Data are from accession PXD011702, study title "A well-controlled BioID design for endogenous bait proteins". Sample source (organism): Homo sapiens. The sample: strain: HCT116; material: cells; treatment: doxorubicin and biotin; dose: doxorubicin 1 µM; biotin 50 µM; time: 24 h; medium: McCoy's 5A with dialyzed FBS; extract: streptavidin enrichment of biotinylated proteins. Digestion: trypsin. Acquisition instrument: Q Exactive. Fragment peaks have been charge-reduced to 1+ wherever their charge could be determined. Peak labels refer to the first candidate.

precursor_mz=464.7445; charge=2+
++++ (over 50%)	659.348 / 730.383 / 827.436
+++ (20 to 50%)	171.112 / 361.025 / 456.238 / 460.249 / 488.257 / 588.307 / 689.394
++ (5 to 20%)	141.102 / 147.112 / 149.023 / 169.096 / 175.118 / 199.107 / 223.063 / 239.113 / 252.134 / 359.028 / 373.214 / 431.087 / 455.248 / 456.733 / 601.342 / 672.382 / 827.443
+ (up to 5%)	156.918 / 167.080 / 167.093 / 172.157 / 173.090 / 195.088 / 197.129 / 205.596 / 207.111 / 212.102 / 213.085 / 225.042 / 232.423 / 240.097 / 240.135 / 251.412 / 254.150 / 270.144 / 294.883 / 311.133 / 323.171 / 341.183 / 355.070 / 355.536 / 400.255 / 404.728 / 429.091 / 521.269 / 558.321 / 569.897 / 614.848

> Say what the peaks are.
y1 (175.118), y3 (373.214), y4 (460.249), y5 (588.307), y6 (659.348), y7 (730.383), y8 (827.436), b2 (199.107), b3 (270.144), b4 (341.183), b3-H2O (252.134), b4-H2O (323.171), a2 (171.112), int PA-CO (141.102), int PA (169.096), int PAA (240.135)

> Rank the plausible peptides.
TPAAQSPTR, probability 99%